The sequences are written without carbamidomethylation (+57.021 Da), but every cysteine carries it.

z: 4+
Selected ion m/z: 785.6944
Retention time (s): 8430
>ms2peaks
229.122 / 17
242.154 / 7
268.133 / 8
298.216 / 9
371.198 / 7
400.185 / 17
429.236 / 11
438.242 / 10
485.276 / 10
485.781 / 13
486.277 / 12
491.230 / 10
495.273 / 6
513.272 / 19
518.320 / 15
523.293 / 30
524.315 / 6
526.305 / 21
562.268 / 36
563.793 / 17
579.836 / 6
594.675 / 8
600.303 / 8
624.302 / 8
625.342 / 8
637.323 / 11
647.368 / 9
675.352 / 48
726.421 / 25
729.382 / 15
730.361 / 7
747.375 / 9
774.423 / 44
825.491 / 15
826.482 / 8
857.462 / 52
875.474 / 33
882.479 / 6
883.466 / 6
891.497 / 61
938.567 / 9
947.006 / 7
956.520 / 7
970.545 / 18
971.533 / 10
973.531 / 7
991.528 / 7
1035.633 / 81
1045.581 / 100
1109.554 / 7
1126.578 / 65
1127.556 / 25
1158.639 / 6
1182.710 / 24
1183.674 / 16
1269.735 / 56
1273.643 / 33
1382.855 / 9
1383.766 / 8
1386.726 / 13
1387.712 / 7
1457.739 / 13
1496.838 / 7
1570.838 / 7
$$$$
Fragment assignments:
526.305 y4
726.421 y6 +TV
825.491 y7 +V
938.567 y8 +L
1035.633 y9 +P
518.320 y9(2+)
1182.710 y10 +F
1269.735 y11 +S
891.497 y16(2+)
594.675 y16(3+)
1183.674 y22(2+)
491.230 b4
562.268 b5 +A
675.352 b6 +I
774.423 b7 +V
875.474 b8 +T
438.242 b8(2+)
1045.581 b10 +LG
523.293 b10(2+)
579.836 b11(2+) +L
947.006 y17-18(2+)
857.462 b8-18
429.236 b8-18(2+)
970.545 b9-18
971.533 b9-17
485.781 b9-18(2+)
242.154 int. GLA
371.198 int. GLAE
400.185 int. PSTN
513.272 int. PSTNI
600.303 int. PSTNIS
Candidates, best first:
1. [Gln->pyro-Glu]-QLHEAIVTLGLAEPSTNISFPLVTVHLEK 0.99
Modified residues: cyclisation to pyroglutamate on the N-terminus | Formula: C144H231N35O43 | Monoisotopic mass: 3138.6965 Da | Precursor mass error: +16.5 ppm | Intensity explained: 68% | From protein: Leucine-rich PPR motif-containing protein, mitochondrial (LRPPRC, P42704) | Precursor neutral mass: 3138.748 Da

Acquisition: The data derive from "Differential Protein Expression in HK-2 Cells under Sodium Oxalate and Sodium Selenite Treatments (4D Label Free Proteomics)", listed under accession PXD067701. Origin (species): Homo sapiens. Sample conditions: strain: HK-2; material: cells. Digested with trypsin. Acquisition: HCD on Q Exactive.